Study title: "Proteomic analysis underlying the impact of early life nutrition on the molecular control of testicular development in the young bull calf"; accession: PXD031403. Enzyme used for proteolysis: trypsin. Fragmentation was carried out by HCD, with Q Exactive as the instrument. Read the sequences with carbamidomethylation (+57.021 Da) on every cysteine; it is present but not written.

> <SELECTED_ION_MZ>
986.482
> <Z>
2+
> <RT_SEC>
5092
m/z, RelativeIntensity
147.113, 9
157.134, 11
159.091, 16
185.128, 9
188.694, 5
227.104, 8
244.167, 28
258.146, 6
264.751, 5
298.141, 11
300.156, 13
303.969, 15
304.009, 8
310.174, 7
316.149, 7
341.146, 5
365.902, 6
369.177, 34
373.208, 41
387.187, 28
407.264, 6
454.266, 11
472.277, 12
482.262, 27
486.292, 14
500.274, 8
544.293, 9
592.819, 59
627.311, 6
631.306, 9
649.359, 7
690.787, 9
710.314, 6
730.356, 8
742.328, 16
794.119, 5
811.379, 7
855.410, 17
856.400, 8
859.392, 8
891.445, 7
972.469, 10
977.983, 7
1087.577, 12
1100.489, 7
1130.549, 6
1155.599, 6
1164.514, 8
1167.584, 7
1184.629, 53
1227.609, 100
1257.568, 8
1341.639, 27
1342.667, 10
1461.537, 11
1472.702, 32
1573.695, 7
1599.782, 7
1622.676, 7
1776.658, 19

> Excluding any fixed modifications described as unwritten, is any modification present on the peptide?
Modifications to report: none.

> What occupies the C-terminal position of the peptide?
K, that is, lysine.

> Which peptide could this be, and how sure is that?
1) AIDSIMNPGTLEEDIPEK (0.99)

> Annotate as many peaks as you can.
147.113 (y1); 157.134 (a2); 185.128 (b2); 227.104 (int PE); 258.146 (y2-H2O); 298.141 (int IDS-H2O); 300.156 (b3); 316.149 (int IDS); 369.177 (b4-H2O); 373.208 (y3); 387.187 (b4); 472.277 (a5); 482.262 (b5-H2O); 486.292 (y4); 500.274 (b5); 631.306 (b6); 730.356 (y6); 859.392 (y7); 972.469 (y8); 977.983 (precursor-NH3++); 1130.549 (y10); 1227.609 (y11); 1341.639 (y12); 1472.702 (y13); 1599.782 (b15)

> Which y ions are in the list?
y1, y3, y4, y6, y7, y8, y10, y11, y12 and y13.

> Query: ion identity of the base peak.
At m/z 1227.609: y11, corresponding to the last 11 residues (PGTLEEDIPEK), charge 1+.